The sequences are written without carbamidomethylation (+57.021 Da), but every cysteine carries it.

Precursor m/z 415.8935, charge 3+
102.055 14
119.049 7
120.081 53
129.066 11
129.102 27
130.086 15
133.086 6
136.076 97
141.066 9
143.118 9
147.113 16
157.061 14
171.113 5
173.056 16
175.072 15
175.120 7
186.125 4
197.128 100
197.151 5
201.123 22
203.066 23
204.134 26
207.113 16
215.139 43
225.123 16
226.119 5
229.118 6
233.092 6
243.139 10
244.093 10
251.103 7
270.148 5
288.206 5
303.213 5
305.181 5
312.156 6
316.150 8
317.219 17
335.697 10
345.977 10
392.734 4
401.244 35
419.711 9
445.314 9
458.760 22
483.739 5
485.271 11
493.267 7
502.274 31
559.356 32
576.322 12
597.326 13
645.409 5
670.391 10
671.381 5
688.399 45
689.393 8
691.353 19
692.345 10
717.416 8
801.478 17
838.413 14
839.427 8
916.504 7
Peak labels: y1 +K at 147.113, y2 +G at 204.134, y3 +L at 317.219, y4 +K at 445.314, y5 +N at 559.356, y6 +E at 688.399, y7 +L at 801.478, y7 2+ at 401.244, y8 +D at 916.504, y8 2+ at 458.760, y9 2+ +S at 502.274, y1-H2O at 129.102, y1-NH3 at 130.086, y2-H2O at 186.125, y6-H2O at 670.391, y6-H2O 2+ at 335.697, y7-NH3 2+ at 392.734, y9-H2O 2+ at 493.267, b2-H2O at 225.123, b3-H2O at 312.156, a1 at 102.055, a2 at 215.139, int LSD at 316.150, int LENK at 485.271
First choice: ELSDLENKLGK, 0.99
PTMs: none; Monoisotopic mass: 1244.6612 Da; Error: -2.1 ppm; Matched intensity: 42%; Backbone bonds with an ion: 9 of 10; Neutral mass: 1244.659 Da; Order not fixed by the main ion series: E1-L2

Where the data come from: The material is from Saccharomyces cerevisiae. Sample conditions: material: mitochondria. The protease here was trypsin. Instrument | Orbitrap Exploris 480.